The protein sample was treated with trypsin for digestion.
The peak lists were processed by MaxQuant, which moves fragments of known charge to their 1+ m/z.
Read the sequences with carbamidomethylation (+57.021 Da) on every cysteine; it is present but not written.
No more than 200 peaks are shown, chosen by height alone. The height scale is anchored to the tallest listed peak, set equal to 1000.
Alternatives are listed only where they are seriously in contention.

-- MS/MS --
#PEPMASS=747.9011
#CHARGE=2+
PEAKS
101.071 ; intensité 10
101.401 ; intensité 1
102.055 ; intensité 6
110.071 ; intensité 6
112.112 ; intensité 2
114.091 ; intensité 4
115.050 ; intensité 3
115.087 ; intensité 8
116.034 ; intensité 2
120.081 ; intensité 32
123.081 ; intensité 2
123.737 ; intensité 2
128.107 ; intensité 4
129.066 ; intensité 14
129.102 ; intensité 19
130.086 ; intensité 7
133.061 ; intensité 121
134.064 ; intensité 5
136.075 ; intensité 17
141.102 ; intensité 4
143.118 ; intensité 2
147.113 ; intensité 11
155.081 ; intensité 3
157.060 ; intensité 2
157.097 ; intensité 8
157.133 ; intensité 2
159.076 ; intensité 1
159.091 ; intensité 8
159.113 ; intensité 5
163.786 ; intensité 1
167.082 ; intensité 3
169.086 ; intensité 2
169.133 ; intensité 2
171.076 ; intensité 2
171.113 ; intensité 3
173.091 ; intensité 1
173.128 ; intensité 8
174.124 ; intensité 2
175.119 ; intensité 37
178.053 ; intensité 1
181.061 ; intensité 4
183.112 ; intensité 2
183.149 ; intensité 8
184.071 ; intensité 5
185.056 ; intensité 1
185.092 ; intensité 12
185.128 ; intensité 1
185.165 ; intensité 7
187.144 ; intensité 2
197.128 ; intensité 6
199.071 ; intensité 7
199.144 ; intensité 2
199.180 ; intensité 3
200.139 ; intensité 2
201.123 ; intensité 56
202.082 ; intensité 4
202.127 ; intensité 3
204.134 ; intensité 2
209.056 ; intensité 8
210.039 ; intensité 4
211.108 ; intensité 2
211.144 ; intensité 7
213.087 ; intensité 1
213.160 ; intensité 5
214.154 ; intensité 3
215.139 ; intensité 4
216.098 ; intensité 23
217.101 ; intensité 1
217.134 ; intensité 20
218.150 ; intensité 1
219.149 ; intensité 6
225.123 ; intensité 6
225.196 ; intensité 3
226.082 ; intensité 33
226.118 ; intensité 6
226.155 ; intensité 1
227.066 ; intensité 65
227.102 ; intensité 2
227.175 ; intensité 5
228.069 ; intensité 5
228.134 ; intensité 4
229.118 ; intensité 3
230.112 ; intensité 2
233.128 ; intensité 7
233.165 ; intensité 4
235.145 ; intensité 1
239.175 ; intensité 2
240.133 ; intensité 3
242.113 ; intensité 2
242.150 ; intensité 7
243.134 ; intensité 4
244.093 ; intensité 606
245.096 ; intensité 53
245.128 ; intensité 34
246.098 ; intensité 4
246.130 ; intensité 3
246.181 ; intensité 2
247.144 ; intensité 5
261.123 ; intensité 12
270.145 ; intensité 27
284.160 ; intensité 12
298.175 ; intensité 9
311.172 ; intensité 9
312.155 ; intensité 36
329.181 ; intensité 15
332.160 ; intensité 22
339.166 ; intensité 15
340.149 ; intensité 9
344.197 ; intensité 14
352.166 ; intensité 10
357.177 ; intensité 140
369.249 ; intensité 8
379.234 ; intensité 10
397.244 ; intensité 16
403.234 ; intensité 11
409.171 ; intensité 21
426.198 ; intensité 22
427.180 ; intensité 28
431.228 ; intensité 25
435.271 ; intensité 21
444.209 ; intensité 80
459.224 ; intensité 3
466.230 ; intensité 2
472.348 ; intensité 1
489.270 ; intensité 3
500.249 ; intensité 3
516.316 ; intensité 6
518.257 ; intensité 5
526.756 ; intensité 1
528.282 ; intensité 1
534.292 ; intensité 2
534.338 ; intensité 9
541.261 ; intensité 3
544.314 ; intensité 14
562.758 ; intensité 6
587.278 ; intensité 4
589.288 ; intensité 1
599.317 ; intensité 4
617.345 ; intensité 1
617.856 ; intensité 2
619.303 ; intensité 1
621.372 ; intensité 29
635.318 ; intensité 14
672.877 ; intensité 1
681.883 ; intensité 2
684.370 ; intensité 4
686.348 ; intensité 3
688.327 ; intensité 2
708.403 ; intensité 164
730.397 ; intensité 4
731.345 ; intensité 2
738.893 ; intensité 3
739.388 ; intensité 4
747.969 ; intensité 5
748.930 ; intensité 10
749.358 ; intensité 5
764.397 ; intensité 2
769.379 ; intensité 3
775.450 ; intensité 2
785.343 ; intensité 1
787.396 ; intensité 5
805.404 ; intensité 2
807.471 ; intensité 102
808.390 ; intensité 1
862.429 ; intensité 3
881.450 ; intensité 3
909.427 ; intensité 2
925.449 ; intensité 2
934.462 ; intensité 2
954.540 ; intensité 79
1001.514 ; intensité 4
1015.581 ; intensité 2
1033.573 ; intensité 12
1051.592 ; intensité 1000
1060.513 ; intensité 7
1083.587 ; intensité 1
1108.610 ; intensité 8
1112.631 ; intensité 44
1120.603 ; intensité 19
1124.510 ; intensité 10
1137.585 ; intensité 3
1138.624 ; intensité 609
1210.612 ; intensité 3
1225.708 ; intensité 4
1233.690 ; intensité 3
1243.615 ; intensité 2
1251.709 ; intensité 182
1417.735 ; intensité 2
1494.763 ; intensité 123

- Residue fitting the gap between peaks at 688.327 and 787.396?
  The gap equals 99.069 and corresponds to valine (V), which has a residue mass of 99.068.

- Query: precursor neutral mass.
  In daltons, 1493.788, from (m/z − 1.00728) × 2.

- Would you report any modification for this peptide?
  None to report.

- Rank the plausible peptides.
  - DQISPFVSSVFLR, almost certain, 99%

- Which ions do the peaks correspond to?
  - immonium Q, 101.071
- immonium F, 120.081
- int. SP-CO, 157.097
- int. SP-H2O, 167.082
- int. IS-CO, 173.128
- y1, 175.119
- int. IS-H2O, 183.112
- int. SP, 185.092
- int. IS, 201.123
- int. IS M+1, 202.127
- int. QI-CO, 214.154
- a2, 216.098
- a2 M+1, 217.101
- int. PF-CO, 217.134
- int. FV-CO, 219.149
- b2-H2O, 226.082
- b2-NH3, 227.066
- b2-NH3 M+1, 228.069
- int. QI, 242.150
- b2, 244.093
- b2 M+1, 245.096
- int. PF, 245.128
- b2 M+2, 246.098
- int. PF M+1, 246.130
- int. FV, 247.144
- int. ISP, 298.175
- a3, 329.181
- int. SPF, 332.160
- b3-H2O, 339.166
- b3-NH3, 340.149
- int. PFV, 344.197
- b3, 357.177
- b4-H2O, 426.198
- b4-NH3, 427.180
- int. SPFV, 431.228
- y3, 435.271
- b4, 444.209
- int. PFVSS, 518.257
- y4, 534.338
- b5, 541.261
- y5, 621.372
- b6, 688.327
- y6, 708.403
- precursor-H2O^2, 738.893
- precursor-NH3^2, 739.388
- b7, 787.396
- y7, 807.471
- y8, 954.540
- y9-H2O, 1033.573
- y9, 1051.592
- y10, 1138.624
- y11-H2O, 1233.690
- y11, 1251.709

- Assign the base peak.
  For m/z 1051.592, the assignment is y9: the last 9 residues (PFVSSVFLR), charge 1+.

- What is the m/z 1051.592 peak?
  The ion y9 gives the peak at m/z 1051.592; it corresponds to the last 9 residues (PFVSSVFLR), charge 1+.